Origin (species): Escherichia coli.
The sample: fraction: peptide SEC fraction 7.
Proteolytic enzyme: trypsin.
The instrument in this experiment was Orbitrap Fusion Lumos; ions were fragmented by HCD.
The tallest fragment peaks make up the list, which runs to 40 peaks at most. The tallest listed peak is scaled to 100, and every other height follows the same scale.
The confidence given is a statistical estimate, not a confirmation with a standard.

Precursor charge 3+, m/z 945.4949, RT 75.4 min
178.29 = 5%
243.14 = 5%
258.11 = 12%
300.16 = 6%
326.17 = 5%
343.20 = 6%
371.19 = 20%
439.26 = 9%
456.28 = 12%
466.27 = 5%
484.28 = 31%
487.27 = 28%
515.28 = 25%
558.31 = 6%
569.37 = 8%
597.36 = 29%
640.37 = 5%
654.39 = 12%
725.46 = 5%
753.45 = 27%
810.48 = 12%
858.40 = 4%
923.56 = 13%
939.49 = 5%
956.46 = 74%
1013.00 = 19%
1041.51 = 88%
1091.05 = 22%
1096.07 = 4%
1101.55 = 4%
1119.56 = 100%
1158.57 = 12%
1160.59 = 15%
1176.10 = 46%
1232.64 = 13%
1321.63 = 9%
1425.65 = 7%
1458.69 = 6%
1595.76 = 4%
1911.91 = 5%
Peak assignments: {"243.14": "internal-EL", "258.11": "b(3)", "300.16": "internal-GEL", "326.17": "internal-PVE", "343.20": "a(4)", "371.19": "b(4)", "439.26": "internal-IPVE", "456.28": "a(5)", "466.27": "b(5)-H2O", "484.28": "b(5)", "487.27": "y(4)", "558.31": "y(5)", "569.37": "a(6)", "597.36": "b(6)", "654.39": "b(7)", "725.46": "a(8)", "753.45": "b(8)", "810.48": "b(9)", "858.40": "y(15)^2", "923.56": "b(10)", "939.49": "prec-H2O^3", "956.46": "y(17)^2", "1013.00": "y(18)^2", "1041.51": "y(19)^2", "1091.05": "y(20)^2", "1101.55": "y(10)", "1119.56": "y(21)^2", "1158.57": "y(11)", "1176.10": "y(22)^2", "1232.64": "y(23)^2", "1321.63": "y(12)", "1458.69": "y(13)", "1911.91": "y(17)"}
Shortlist:
1) AGELLLGVGIPVEQHYGPMSEVAPGWK	0.99
PTMs: none | Theoretical neutral mass: 2833.4473 Da | Matched intensity: 91% | Bonds covered: 15 of 26 | From protein: Probable ATP-binding protein YbiT (ybiT, P0A9U5) | Species: Escherichia coli | Measured neutral mass: 2833.463 Da